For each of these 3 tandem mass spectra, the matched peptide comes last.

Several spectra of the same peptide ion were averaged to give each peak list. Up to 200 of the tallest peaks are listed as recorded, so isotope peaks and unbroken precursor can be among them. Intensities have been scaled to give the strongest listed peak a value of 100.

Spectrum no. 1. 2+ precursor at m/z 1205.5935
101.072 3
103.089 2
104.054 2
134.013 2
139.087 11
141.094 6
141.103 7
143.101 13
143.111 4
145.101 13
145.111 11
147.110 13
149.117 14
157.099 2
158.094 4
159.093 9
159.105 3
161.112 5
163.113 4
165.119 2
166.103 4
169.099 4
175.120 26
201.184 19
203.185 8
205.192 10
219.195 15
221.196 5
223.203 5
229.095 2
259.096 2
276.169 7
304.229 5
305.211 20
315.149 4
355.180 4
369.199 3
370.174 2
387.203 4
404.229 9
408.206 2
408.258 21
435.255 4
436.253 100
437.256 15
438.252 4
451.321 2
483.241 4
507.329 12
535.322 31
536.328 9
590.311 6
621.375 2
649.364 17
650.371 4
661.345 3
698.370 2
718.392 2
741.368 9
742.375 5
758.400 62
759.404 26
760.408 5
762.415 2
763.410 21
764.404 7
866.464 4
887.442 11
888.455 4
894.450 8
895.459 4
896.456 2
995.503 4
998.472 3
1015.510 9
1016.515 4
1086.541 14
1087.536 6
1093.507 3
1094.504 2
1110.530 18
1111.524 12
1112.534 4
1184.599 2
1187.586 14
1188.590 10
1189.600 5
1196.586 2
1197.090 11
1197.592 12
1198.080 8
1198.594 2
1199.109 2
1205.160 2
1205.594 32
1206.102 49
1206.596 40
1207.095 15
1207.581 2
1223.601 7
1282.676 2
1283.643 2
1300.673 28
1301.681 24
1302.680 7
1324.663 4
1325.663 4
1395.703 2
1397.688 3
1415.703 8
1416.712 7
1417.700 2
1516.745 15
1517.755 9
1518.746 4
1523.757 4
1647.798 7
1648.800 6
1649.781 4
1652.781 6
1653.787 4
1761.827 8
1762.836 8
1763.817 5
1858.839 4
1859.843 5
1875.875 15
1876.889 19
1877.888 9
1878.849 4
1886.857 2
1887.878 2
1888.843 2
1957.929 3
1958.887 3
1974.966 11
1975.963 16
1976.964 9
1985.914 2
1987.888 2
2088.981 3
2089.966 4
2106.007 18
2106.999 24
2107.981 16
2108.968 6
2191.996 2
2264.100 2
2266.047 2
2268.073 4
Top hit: (itraq8)-MVNNMTDLTAQEPAWQTR
How sure: confident
Next best: none
Modifications: an iTRAQ 8-plex tag on the N-terminus
Bonds covered: 17 of 17
Marked peaks:
m/z 175.120: y1
m/z 276.169: y2
m/z 404.229: y3
m/z 590.311: y4
m/z 661.345: y5
m/z 758.400: y6
m/z 887.442: y7
m/z 1015.510: y8
m/z 1086.541: y9
m/z 1187.586: y10
m/z 1300.673: y11
m/z 1415.703: y12
m/z 1516.745: y13
m/z 1647.798: y14
m/z 1761.827: y15
m/z 1875.875: y16
m/z 1974.966: y17
m/z 436.253: b1
m/z 535.322: b2
m/z 649.364: b3
m/z 763.410: b4
m/z 894.450: b5
m/z 995.503: b6
m/z 1110.530: b7
m/z 1223.601: b8
m/z 1324.663: b9
m/z 1395.703: b10
m/z 1523.757: b11
m/z 1652.781: b12
m/z 158.094: y1-17
m/z 387.203: y3-17
m/z 741.368: y6-17
m/z 998.472: y8-17
m/z 1282.676: y11-18
m/z 1283.643: y11-17
m/z 1397.688: y12-18
m/z 1858.839: y16-17
m/z 1957.929: y17-17
m/z 1093.507: b7-17
m/z 408.258: a1
m/z 507.329: a2
m/z 621.375: a3
m/z 866.464: a5
m/z 1196.586: precursor-18^2
m/z 1197.090: precursor-17^2
m/z 1205.594: precursor^2
m/z 141.103: PA-28 internal
m/z 169.099: PA internal
m/z 229.095: NN internal
m/z 315.149: WQ internal
m/z 355.180: PAW internal
m/z 483.241: PAWQ internal
m/z 101.072: Q immonium
m/z 104.054: M immonium
m/z 159.093: W immonium
m/z 305.211: intact tag
m/z 437.256: b1 M+1
m/z 438.252: b1 M+2
m/z 536.328: b2 M+1
m/z 650.371: b3 M+1
m/z 742.375: y6-17 M+1
m/z 759.404: y6 M+1
m/z 760.408: y6 M+2
m/z 764.404: b4 M+1
m/z 888.455: y7 M+1
m/z 895.459: b5 M+1
m/z 896.456: b5 M+2
m/z 1016.515: y8 M+1
m/z 1087.536: y9 M+1
m/z 1094.504: b7-17 M+1
m/z 1111.524: b7 M+1
m/z 1112.534: b7 M+2
m/z 1188.590: y10 M+1
m/z 1189.600: y10 M+2
m/z 1197.592: precursor-17^2 M+1
m/z 1198.080: precursor-17^2 M+2
m/z 1198.594: precursor-17^2 M+3
m/z 1206.102: precursor^2 M+1
m/z 1206.596: precursor^2 M+2
m/z 1207.095: precursor^2 M+3
m/z 1301.681: y11 M+1
m/z 1302.680: y11 M+2
m/z 1325.663: b9 M+1
m/z 1416.712: y12 M+1
m/z 1417.700: y12 M+2
m/z 1517.755: y13 M+1
m/z 1518.746: y13 M+2
m/z 1648.800: y14 M+1
m/z 1649.781: y14 M+2
m/z 1653.787: b12 M+1
m/z 1762.836: y15 M+1
m/z 1763.817: y15 M+2
m/z 1859.843: y16-17 M+1
m/z 1876.889: y16 M+1
m/z 1877.888: y16 M+2
m/z 1975.963: y17 M+1
m/z 1976.964: y17 M+2

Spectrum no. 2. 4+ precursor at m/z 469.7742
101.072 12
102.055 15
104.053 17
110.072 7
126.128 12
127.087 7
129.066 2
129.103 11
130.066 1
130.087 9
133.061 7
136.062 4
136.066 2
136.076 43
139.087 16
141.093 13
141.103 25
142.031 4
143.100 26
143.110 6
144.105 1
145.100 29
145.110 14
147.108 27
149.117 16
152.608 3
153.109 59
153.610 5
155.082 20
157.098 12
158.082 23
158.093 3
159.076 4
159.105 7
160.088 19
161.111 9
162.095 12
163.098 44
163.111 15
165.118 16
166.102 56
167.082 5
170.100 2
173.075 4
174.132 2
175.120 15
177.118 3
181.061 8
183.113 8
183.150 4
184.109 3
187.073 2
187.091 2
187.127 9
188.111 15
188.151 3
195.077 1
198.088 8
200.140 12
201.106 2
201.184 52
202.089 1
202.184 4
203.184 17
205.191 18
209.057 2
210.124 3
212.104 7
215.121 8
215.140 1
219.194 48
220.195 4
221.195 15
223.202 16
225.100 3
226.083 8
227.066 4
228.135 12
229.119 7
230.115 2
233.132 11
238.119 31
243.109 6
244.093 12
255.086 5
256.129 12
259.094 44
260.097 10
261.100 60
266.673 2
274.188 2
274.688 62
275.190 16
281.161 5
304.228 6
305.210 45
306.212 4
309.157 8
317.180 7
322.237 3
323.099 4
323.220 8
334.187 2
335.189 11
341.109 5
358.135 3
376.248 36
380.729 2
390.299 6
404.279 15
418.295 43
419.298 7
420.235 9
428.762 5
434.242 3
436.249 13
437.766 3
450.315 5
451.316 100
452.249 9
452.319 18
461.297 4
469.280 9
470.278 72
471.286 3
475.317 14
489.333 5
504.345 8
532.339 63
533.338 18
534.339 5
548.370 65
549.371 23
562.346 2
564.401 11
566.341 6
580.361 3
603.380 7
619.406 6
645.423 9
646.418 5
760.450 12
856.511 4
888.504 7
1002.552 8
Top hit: (itraq8)-LNIDQNPGTAPK(itraq8)
How sure: confident
Next best: none
Modifications: an iTRAQ 8-plex tag on the N-terminus and an iTRAQ 8-plex tag on K12
Bonds covered: 9 of 11
Marked peaks:
m/z 451.316: y1
m/z 548.370: y2
m/z 274.688: y2^2
m/z 619.406: y3
m/z 437.766: y6^2
m/z 418.295: b1
m/z 532.339: b2
m/z 645.423: b3
m/z 760.450: b4
m/z 888.504: b5
m/z 1002.552: b6
m/z 380.729: y5-17^2
m/z 856.511: y6-18
m/z 428.762: y6-18^2
m/z 390.299: a1
m/z 504.345: a2
m/z 212.104: GTA-18 internal
m/z 230.115: GTA internal
m/z 238.119: PGT-18 internal
m/z 256.129: PGT internal
m/z 358.135: DQN internal
m/z 101.072: Q immonium
m/z 305.210: intact tag
m/z 275.190: y2^2 M+1
m/z 306.212: intact tag M+1
m/z 419.298: b1 M+1
m/z 452.319: y1 M+1
m/z 533.338: b2 M+1
m/z 534.339: b2 M+2
m/z 549.371: y2 M+1
m/z 646.418: b3 M+1

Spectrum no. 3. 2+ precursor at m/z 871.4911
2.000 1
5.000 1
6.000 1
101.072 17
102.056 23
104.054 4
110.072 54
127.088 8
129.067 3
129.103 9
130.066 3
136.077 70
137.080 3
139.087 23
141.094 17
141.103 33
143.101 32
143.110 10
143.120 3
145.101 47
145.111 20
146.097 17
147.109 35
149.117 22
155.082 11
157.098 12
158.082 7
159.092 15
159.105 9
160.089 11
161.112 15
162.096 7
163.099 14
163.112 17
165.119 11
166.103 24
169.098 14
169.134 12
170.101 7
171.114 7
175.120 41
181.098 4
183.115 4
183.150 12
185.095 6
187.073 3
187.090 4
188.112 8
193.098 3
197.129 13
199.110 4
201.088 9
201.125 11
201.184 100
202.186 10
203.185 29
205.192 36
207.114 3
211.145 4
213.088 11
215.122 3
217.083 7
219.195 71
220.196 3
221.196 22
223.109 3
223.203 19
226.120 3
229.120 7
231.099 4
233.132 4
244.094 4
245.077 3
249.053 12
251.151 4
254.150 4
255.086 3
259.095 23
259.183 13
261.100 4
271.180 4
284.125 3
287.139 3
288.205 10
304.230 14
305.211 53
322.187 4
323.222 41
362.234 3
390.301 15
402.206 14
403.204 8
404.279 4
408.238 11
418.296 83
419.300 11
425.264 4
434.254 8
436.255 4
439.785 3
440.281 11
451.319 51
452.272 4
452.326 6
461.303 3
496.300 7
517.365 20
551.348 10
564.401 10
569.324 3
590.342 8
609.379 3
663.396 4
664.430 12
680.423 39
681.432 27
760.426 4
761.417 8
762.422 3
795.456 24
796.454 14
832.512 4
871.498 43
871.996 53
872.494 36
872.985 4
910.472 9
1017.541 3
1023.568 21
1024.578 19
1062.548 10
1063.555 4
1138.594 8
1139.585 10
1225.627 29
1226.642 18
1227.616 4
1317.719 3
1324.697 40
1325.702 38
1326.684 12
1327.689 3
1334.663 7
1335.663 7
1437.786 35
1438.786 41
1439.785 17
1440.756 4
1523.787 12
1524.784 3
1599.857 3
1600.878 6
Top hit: (itraq8)-IVSDLDDAIAHIR
How sure: confident
Next best: none
Modifications: an iTRAQ 8-plex tag on the N-terminus
Bonds covered: 12 of 12
Marked peaks:
m/z 175.120: y1
m/z 288.205: y2
m/z 425.264: y3
m/z 496.300: y4
m/z 609.379: y5
m/z 680.423: y6
m/z 795.456: y7
m/z 910.472: y8
m/z 1023.568: y9
m/z 1138.594: y10
m/z 1225.627: y11
m/z 1324.697: y12
m/z 418.296: b1
m/z 517.365: b2
m/z 832.512: b5
m/z 1062.548: b7
m/z 1317.719: b10
m/z 271.180: y2-17
m/z 408.238: y3-17
m/z 663.396: y6-17
m/z 390.301: a1
m/z 871.498: precursor^2
m/z 322.187: IAH internal
m/z 110.072: H immonium
m/z 305.211: intact tag
m/z 419.300: b1 M+1
m/z 681.432: y6 M+1
m/z 796.454: y7 M+1
m/z 871.996: precursor^2 M+1
m/z 872.494: precursor^2 M+2
m/z 872.985: precursor^2 M+3
m/z 1024.578: y9 M+1
m/z 1063.555: b7 M+1
m/z 1139.585: y10 M+1
m/z 1226.642: y11 M+1
m/z 1325.702: y12 M+1
m/z 1326.684: y12 M+2
m/z 1327.689: y12 M+3

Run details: Biological source: Escherichia coli. Fragmentation used: HCD.